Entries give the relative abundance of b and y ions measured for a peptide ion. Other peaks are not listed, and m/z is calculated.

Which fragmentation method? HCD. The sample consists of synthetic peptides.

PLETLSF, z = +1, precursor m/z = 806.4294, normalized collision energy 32
```text
pk 211.144 0.13 <b2>;
pk 253.118 0.08 <y2>;
pk 340.187 0.44 <b3>;
pk 441.234 1.00 <b4>;
pk 554.318 0.24 <b5>;
pk 641.350 0.07 <b6>
```

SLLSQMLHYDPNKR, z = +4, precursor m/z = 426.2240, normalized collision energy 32
```text
pk 175.119 0.19 <y1>;
pk 201.123 0.37 <b2>;
pk 257.658 0.29 <y4^2>;
pk 303.214 0.04 <y2>;
pk 396.704 0.02 <y6^2>;
pk 417.257 0.11 <y3>;
pk 463.563 0.02 <y11^3>;
pk 465.233 0.48 <y7^2>;
pk 514.310 1.00 <y4>;
pk 521.775 0.13 <y8^2>;
pk 587.295 0.25 <y9^2>;
pk 629.337 0.16 <y5>;
pk 643.316 0.16 <b11^2>;
pk 651.325 0.07 <y10^2>;
pk 694.841 0.51 <y11^2>;
pk 700.337 0.02 <b12^2>;
pk 792.400 0.34 <y6>;
pk 929.459 0.23 <y7>;
pk 1042.543 0.07 <y8>;
pk 1173.583 0.02 <y9>
```

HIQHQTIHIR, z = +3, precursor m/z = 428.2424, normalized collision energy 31
```text
pk 175.119 0.46 <y1>;
pk 213.135 0.17 <y3^2>;
pk 251.150 0.41 <b2>;
pk 258.638 0.18 <b4^2>;
pk 269.677 0.04 <y4^2>;
pk 288.203 0.24 <y2>;
pk 320.200 0.03 <y5^2>;
pk 322.667 0.47 <b5^2>;
pk 373.191 0.25 <b6^2>;
pk 379.209 0.27 <b3>;
pk 384.230 0.04 <y6^2>;
pk 425.262 0.71 <y3>;
pk 452.759 0.25 <y7^2>;
pk 498.262 0.07 <b8^2>;
pk 516.268 0.40 <b4>;
pk 516.789 0.03 <y8^2>;
pk 538.346 0.56 <y4>;
pk 573.331 0.18 <y9^2>;
pk 639.394 1.00 <y5>;
pk 644.326 0.03 <b5>;
pk 767.452 0.38 <y6>;
pk 904.511 0.11 <y7>
```

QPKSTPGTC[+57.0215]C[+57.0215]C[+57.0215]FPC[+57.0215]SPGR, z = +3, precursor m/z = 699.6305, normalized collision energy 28
```text
pk 226.119 0.01 <b2>;
pk 329.193 0.17 <y3>;
pk 337.158 0.31 <y6^2>;
pk 410.692 0.06 <y7^2>;
pk 416.225 0.10 <y4>;
pk 479.227 0.02 <b9^2>;
pk 542.293 0.01 <b5>;
pk 559.242 0.02 <b10^2>;
pk 570.723 0.04 <y9^2>;
pk 576.256 0.11 <y5>;
pk 639.257 0.04 <b11^2>;
pk 650.738 0.03 <y10^2>;
pk 673.309 1.00 <y6>;
pk 712.791 0.03 <b12^2>;
pk 778.299 0.06 <y13^2>;
pk 820.377 0.23 <y7>;
pk 980.408 0.13 <y8>;
pk 1140.438 0.08 <y9>
```

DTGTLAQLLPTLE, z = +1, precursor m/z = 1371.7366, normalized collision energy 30
```text
pk 217.082 0.03 <b2>;
pk 261.145 0.15 <y2>;
pk 362.192 0.03 <y3>;
pk 375.151 0.14 <b4>;
pk 459.245 0.81 <y4>;
pk 488.235 0.27 <b5>;
pk 559.272 0.46 <b6>;
pk 572.329 0.36 <y5>;
pk 687.331 0.55 <b7>;
pk 800.415 1.00 <b8>;
pk 913.499 0.31 <b9>
```

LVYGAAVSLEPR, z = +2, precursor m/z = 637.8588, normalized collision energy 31
```text
pk 175.119 0.06 <y1>;
pk 213.160 0.66 <b2>;
pk 272.172 0.50 <y2>;
pk 350.703 0.02 <y6^2>;
pk 376.223 0.05 <b3>;
pk 401.214 0.10 <y3>;
pk 433.245 0.04 <b4>;
pk 504.282 0.05 <b5>;
pk 514.298 0.13 <y4>;
pk 531.783 0.07 <y10^2>;
pk 575.319 0.08 <b6>;
pk 601.330 0.76 <y5>;
pk 700.399 0.52 <y6>;
pk 771.436 0.53 <y7>;
pk 842.473 0.24 <y8>;
pk 899.495 0.69 <y9>;
pk 1062.558 1.00 <y10>;
pk 1161.626 0.03 <y11>
```

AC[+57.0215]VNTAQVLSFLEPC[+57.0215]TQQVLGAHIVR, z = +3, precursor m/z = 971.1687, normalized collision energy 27
```text
pk 175.119 0.11 <y1>;
pk 232.075 0.69 <b2>;
pk 331.143 0.19 <b3>;
pk 387.271 0.08 <y3>;
pk 445.186 0.07 <b4>;
pk 524.330 0.17 <y4>;
pk 546.234 0.10 <b5>;
pk 595.367 0.07 <y5>;
pk 652.389 0.38 <y6>;
pk 739.898 1.00 <y13^2>;
pk 765.473 0.29 <y7>;
pk 804.420 0.13 <y14^2>;
pk 844.398 0.19 <b8>;
pk 864.541 0.14 <y8>;
pk 934.496 0.12 <y16^2>;
pk 957.482 0.09 <b9>;
pk 978.012 0.21 <y17^2>;
pk 992.600 0.14 <y9>;
pk 1034.554 0.39 <y18^2>;
pk 1084.088 0.23 <y19^2>;
pk 1148.118 0.15 <y20^2>;
pk 1183.636 0.16 <y21^2>;
pk 1221.706 0.08 <y11>;
pk 1291.181 0.14 <y23^2>;
pk 1304.667 0.08 <b12>;
pk 1478.790 0.86 <y13>;
pk 1607.832 0.15 <y14>;
pk 1720.916 0.07 <y15>
```

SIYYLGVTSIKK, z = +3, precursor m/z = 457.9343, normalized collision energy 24
```text
pk 147.113 0.02 <y1>;
pk 201.123 0.17 <b2>;
pk 275.208 0.02 <y2>;
pk 288.689 0.02 <y5^2>;
pk 364.187 0.02 <b3>;
pk 366.734 0.02 <y7^2>;
pk 423.276 0.11 <y8^2>;
pk 475.324 0.03 <y4>;
pk 504.808 0.14 <y9^2>;
pk 576.372 0.12 <y5>;
pk 586.340 1.00 <y10^2>;
pk 642.882 0.02 <y11^2>;
pk 675.440 0.03 <y6>;
pk 697.356 0.01 <b6>;
pk 732.461 0.26 <y7>;
pk 845.545 0.29 <y8>;
pk 1008.609 0.03 <y9>
```

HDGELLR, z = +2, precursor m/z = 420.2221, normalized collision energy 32
```text
pk 175.119 0.38 <y1>;
pk 253.093 0.33 <b2>;
pk 288.203 0.07 <y2>;
pk 401.287 0.18 <y3>;
pk 439.157 0.05 <b4>;
pk 530.330 0.10 <y4>;
pk 552.241 0.05 <b5>;
pk 587.351 1.00 <y5>;
pk 665.325 0.02 <b6>;
pk 702.378 0.14 <y6>
```

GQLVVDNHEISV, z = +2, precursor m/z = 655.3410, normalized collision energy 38
```text
pk 118.086 0.04 <y1>;
pk 186.087 1.00 <b2>;
pk 205.118 0.14 <y2>;
pk 299.171 0.36 <b3>;
pk 398.240 0.04 <b4>;
pk 584.304 0.04 <y5>;
pk 698.347 0.02 <y6>;
pk 813.374 0.02 <y7>;
pk 912.442 0.04 <y8>;
pk 992.480 0.02 <b9>;
pk 1011.511 0.02 <y9>
```